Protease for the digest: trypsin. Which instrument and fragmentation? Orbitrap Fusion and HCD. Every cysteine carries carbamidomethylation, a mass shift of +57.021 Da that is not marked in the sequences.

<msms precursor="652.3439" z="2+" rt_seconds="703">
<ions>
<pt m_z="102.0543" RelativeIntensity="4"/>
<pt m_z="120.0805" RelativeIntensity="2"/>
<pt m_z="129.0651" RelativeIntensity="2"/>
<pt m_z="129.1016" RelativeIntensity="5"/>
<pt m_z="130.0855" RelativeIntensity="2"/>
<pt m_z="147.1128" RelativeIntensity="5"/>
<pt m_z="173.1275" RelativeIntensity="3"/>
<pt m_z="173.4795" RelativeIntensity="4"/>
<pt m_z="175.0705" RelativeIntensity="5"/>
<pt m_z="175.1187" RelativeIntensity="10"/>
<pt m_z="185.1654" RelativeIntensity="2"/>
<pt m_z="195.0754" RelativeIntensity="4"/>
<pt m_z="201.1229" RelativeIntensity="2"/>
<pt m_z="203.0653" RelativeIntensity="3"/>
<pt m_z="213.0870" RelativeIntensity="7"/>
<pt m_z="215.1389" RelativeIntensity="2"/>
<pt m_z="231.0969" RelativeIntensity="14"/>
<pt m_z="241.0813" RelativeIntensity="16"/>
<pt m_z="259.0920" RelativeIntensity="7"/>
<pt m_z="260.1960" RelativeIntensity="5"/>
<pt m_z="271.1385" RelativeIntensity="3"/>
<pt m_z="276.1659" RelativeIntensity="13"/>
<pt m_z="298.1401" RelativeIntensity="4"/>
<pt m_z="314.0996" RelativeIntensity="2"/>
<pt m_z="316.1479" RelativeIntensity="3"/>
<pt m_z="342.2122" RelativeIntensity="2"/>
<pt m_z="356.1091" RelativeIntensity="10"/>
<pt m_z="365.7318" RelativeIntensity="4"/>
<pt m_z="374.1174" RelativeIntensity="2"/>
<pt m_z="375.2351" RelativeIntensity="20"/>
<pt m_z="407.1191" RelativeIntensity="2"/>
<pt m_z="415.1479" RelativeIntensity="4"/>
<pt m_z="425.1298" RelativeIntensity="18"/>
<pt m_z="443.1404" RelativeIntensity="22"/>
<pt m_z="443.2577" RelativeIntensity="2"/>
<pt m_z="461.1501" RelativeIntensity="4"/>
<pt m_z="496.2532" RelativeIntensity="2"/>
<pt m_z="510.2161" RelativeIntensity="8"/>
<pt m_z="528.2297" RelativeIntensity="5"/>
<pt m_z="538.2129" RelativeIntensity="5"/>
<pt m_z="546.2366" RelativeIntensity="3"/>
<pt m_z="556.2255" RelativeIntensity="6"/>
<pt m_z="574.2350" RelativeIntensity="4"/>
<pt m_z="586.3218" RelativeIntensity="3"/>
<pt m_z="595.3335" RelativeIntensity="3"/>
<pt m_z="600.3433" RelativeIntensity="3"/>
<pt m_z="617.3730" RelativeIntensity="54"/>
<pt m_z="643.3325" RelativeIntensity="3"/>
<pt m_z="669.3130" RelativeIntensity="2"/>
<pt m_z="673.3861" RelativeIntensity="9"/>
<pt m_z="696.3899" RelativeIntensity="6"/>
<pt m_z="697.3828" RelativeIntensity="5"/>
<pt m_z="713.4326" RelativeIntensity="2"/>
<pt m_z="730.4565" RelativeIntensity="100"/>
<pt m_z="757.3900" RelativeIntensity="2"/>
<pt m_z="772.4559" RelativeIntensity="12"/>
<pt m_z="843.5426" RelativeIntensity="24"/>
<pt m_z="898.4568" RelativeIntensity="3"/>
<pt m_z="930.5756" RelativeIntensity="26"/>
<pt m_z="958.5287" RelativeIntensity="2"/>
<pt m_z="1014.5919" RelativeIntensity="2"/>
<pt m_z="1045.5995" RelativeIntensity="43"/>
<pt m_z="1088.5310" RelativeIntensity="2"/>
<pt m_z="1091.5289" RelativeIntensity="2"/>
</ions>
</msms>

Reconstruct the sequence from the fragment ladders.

The 2+ precursor ion, m/z 652.3439, has neutral mass 1302.673 Da.

From the C-terminus, the y series, with water plus one proton (19.018) as its origin:
y1 175.1187: +156.1009 = R
y2 276.1659: +101.0472 = T
y3 375.2351: +99.0692 = V
y 617.3730: +242.1379 = a gap that fits E + L/I, or K + N (order open)
y 730.4565: +113.0835 = L/I
y 843.5426: +113.0861 = L/I
y 930.5756: +87.0330 = S
y 1045.5995: +115.0239 = D
Gap between the last y ion and the whole peptide (MH+): 258.08 = maybe E + E

b ions: N-terminus first, starting mass one proton (1.007):
b2 259.0920: +258.0847 = maybe E + E
b3 374.1174: +115.0254 = D
b4 461.1501: +87.0327 = S
b5 574.2350: +113.0849 = L/I

Together the steps give [258.0847 Da]DSLL[242.1379 Da]VTR, with each open stretch written as its mass. L = Leu or Ile.

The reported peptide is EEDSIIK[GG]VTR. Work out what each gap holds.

EE weighs 258.085, for the gap of 258.0847.
K[GG] weighs 242.138, for the gap of 242.1379.
Peptide mass: 1302.678 Da (calculated).

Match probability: 0.99
Identified fragments: {"730.4565": "y5", "617.3730": "y4", "1045.5995": "y8", "930.5756": "y7", "843.5426": "y6", "443.1404": "b4-18", "375.2351": "y3", "241.0813": "b2-18", "231.0969": "a2", "276.1659": "y2", "356.1091": "b3-18", "175.1187": "y1", "259.0920": "b2", "556.2255": "b5-18", "175.0705": "int. DS-28", "102.0543": "a1", "461.1501": "b4", "365.7318": "y5^2", "574.2350": "b5", "298.1401": "int. DSI-18", "600.3433": "y4-17", "203.0653": "int. DS", "546.2366": "a5", "173.1275": "int. SI-28", "316.1479": "int. DSI", "713.4326": "y5-17", "374.1174": "b3", "201.1229": "int. SI", "342.2122": "int. K[GG]V", "669.3130": "b6-18", "443.2577": "int. K[GG]VT"}